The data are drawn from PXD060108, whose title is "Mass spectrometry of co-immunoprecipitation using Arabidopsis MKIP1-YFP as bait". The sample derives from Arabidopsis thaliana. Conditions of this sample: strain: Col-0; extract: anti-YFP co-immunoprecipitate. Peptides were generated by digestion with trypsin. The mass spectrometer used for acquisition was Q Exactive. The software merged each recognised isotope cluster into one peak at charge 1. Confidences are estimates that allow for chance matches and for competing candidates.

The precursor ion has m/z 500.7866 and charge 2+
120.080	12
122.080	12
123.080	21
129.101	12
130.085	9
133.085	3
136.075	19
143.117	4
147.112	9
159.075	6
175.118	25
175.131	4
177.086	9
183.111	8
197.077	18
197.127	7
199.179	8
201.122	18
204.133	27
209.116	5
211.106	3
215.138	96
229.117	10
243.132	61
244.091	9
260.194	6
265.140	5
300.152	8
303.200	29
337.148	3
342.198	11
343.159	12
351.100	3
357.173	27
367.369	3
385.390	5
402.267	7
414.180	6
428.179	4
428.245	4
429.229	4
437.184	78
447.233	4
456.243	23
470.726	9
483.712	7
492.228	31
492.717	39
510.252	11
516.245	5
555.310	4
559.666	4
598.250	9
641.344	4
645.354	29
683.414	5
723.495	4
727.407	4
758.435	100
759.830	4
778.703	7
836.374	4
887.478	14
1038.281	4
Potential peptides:
1) LELDQVVGK: 99%
Formula: C44H77N11O15
Neutral mass: 999.559 Da
Residues whose order the peaks leave open: D4-Q5
Assigned peaks: 758.44 is y7 | 215.14 is a2 | 243.13 is b2 | 303.20 is y3 | 645.35 is y6 | 204.13 is y2 | 357.17 is internal-LDQ | 456.24 is internal-LDQV | 887.48 is y8 | 343.16 is internal-DQV | 129.10 is y1-H2O | 130.09 is y1-NH3 | 147.11 is y1 | 402.27 is y4